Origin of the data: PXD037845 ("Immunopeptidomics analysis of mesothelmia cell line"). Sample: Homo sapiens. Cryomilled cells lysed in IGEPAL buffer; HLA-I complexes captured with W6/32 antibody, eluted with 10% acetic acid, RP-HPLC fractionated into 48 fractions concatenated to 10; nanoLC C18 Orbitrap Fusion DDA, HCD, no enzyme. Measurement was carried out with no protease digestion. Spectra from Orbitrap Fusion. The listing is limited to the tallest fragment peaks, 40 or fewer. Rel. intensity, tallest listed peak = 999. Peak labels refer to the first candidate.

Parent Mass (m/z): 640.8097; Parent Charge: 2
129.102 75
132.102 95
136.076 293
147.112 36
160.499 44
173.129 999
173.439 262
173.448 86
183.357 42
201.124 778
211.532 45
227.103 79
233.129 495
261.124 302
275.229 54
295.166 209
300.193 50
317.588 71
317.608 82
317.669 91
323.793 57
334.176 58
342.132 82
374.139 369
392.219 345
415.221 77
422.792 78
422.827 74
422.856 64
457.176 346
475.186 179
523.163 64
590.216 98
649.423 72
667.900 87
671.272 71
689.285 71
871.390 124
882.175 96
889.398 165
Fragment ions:
y1: 132.102
y2: 295.166
y3: 392.219
b2: 201.124
b3: 300.193
b4: 415.221
b8: 889.398
b8-18: 871.390
a2: 173.129
int. PE: 227.103
int. PY-28: 233.129
int. PY: 261.124
int. DPE: 342.132
int. PEM(ox): 374.139
int. PEM(ox)T: 475.186
imm. Y: 136.076
Interpretation: TVVDPEM(ox)TPYL, very strong
PTMs: oxidation on M7; Chemical formula: C57H89N11O20S; Error: +3.3 ppm; Backbone bonds with an ion: 6 of 10; Taxon: Homo sapiens; Order not shown by the fragments: T1-V2, P5-T8